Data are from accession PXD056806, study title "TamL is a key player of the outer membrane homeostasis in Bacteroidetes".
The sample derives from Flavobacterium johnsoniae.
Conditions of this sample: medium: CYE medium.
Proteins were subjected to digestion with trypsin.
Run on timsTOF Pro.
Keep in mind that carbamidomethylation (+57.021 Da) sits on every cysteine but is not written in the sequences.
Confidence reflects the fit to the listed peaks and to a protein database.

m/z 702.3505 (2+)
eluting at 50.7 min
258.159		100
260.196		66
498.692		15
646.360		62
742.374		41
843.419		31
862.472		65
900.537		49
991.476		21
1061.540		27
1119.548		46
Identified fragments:
* 742.374 = y6
* 843.419 = y7
* 1061.540 = y9
* 258.159 = a2
First choice: WVGAFTDIHTEK
Reliability: fairly confident, 90%
Other possibilities: none found
Precursor error: -1.2 ppm | Precursor neutral mass: 1402.686 Da